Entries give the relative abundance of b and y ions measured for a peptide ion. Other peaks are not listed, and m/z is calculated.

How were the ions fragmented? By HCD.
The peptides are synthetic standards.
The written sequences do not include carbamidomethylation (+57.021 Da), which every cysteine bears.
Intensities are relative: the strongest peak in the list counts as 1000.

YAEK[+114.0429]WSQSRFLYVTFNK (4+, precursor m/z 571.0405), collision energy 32
147.113(410) y1;235.108(440) b2;261.156(570) y2;364.150(180) b3;396.687(60) b5(2+);408.224(410) y3;509.272(1000) y4;606.288(200) b4
608.340(500) y5;637.848(310) y10(2+);640.004(90) y14(3+);674.335(100) b15(3+);699.333(190) b10(2+);701.878(420) y11(2+);745.394(780) y12(2+);755.875(340) b11(2+)
771.404(220) y6;792.367(140) b5;837.407(190) b12(2+);838.433(350) y13(2+);1031.556(80) y8

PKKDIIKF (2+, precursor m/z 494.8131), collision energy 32
166.086(500) y1;226.155(487) b2;294.181(710) y2;407.265(92) y3;412.274(710) b7(2+);446.287(290) y7(2+);469.277(224) b4;582.361(553) b5
635.376(197) y5;695.445(1000) b6;763.471(697) y6;891.566(382) y7

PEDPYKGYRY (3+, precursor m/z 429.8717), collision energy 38
182.081(40) y1;227.103(150) b2;338.182(90) y2;342.130(700) b3;343.685(50) y5(2+);425.216(40) y6(2+);439.182(110) b4;473.743(130) y7(2+)
501.246(80) y3;558.267(1000) y4;686.362(690) y5;849.425(320) y6;946.478(80) y7

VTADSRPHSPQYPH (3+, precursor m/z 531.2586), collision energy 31
156.077(190) y1;201.123(280) b2;253.130(640) y2;321.156(70) y5(2+);364.672(20) y6(2+);387.187(10) b4;416.193(90) y3;432.720(20) b8(2+)
476.236(30) b9(2+);544.251(20) y4;588.791(60) b11(2+);603.294(430) y10(2+);630.321(10) b6;641.304(180) y5;660.808(240) y11(2+);670.323(50) b12(2+)
696.326(1000) y12(2+);728.336(50) y6;746.850(870) y13(2+);864.432(20) b8;951.464(10) b9;962.448(40) y8

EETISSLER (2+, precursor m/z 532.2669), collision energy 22
175.119(30) y1;259.092(120) b2;304.162(50) y2;352.701(30) y6(2+);360.140(50) b3;403.224(60) y7(2+);417.246(70) y3;473.224(20) b4
504.278(210) y4;591.310(1000) y5;704.394(150) y6;805.441(260) y7

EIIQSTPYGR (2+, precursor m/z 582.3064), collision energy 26
175.119(30) y1;232.140(60) y2;243.134(500) b2;356.218(130) b3;395.204(20) y3;404.701(110) y7(2+);461.243(320) y8(2+);484.277(60) b4
492.257(570) y4;571.309(40) b5;593.304(300) y5;680.336(1000) y6;808.395(780) y7;921.479(470) y8

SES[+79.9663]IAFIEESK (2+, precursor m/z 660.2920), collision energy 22
147.113(60) y1;217.082(360) b2;234.145(140) y2;363.187(120) y3;384.080(150) b3;492.230(420) y4;568.201(200) b5;605.314(370) y5
715.270(70) b6;752.383(660) y6;823.420(1000) y7;828.354(70) b7;936.504(110) y8;1103.502(450) y9;1173.471(70) b10

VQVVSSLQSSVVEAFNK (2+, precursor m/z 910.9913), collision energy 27
228.134(1000) b2;261.156(120) y2;327.203(680) b3;426.271(120) b4;479.261(190) y4;608.304(140) y5;707.372(180) y6;893.473(130) y8
980.505(360) y9;1108.563(240) y10;1221.647(150) y11;1308.679(240) y12;1395.711(600) y13;1494.780(350) y14;1593.848(200) y15

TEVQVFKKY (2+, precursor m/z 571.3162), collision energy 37
182.081(60) y1;231.098(1000) b2;310.176(340) y2;330.166(100) b3;406.737(20) y6(2+);438.271(170) y3;456.271(30) y7(2+);458.225(60) b4
557.293(20) b5;585.340(110) y4;684.408(80) y5;812.466(40) y6;911.535(50) y7

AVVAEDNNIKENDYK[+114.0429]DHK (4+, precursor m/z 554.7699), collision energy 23
171.113(220) b2;270.181(50) b3;284.172(20) y2;402.704(20) y5(2+);582.940(30) y13(3+);625.954(170) y14(3+);649.633(550) y15(3+);682.656(1000) y16(3+)
702.349(10) y10(2+);759.371(10) y11(2+);816.392(20) y12(2+);873.906(60) y13(2+);938.427(110) y14(2+);973.946(60) y15(2+)

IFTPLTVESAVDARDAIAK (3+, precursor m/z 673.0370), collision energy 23
261.160(340) b2;362.207(230) b3;372.722(20) y7(2+);623.325(20) y12(2+);723.383(80) y14(2+);779.925(50) y15(2+);828.452(1000) y16(2+);878.976(930) y17(2+)
952.510(150) y18(2+)

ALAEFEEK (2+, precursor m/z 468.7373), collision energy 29
147.113(80) y1;185.128(360) b2;256.166(40) b3;276.155(110) y2;405.198(50) y3;433.219(20) y7(2+);552.266(190) y4;681.309(170) y5
752.346(1000) y6;865.430(50) y7

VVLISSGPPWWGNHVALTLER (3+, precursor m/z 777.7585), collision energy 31
175.119(180) y1;199.144(1000) b2;304.162(40) y2;312.228(560) b3;417.246(60) y3;425.312(20) b4;469.775(10) y8(2+);512.344(20) b5
518.293(120) y4;555.307(20) y10(2+);631.377(70) y5;648.346(60) y11(2+);702.414(260) y6;741.386(60) y12(2+);789.912(200) y13(2+);801.483(130) y7
838.439(940) y14(2+);866.950(320) y15(2+);910.466(200) y16(2+);938.542(120) y8;953.982(420) y17(2+);1010.524(130) y18(2+);1052.585(90) y9;1067.066(50) y19(2+)
1109.606(560) y10;1295.686(320) y11;1481.765(80) y12;1578.818(210) y13;1732.892(20) y15

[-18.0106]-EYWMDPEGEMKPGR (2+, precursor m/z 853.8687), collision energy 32
175.119(100) y1;232.140(20) y2;329.193(470) y3;387.700(40) y7(2+);452.221(30) y8(2+);457.288(110) y4;461.182(450) b3;500.748(580) y9(2+)
558.261(70) y10(2+);588.329(160) y5;592.222(30) b4;623.781(30) y11(2+);707.249(10) b5;716.821(20) y12(2+);717.371(50) y6;774.393(320) y7
903.435(130) y8;1000.488(1000) y9;1115.515(200) y10;1246.555(80) y11